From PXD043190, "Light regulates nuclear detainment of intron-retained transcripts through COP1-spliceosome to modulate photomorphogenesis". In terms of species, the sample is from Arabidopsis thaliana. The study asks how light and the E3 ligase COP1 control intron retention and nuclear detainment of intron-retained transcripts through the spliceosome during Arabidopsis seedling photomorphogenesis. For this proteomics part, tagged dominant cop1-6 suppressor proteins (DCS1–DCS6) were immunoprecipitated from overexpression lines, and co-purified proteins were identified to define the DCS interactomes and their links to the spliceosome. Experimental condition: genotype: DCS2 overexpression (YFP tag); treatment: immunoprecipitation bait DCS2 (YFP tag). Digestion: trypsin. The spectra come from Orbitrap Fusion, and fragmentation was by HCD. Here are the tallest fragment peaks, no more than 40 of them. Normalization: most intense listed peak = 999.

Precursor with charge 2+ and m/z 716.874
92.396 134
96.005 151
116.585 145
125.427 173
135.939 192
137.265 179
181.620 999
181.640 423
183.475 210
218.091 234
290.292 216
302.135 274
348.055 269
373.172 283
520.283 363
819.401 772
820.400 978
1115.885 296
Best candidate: SVDALKPSDTFPR, high
Formula: C63H101N17O21
Bonds covered: 4 of 12
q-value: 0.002
Peptide ends: one end was not made by the enzyme
Stretches of unproven order: S1-D3, L5-K6, P7-D9, T10-R13
Fragment ions: y4 (520.28); y7 (819.40); b3 (302.14); b4 (373.17)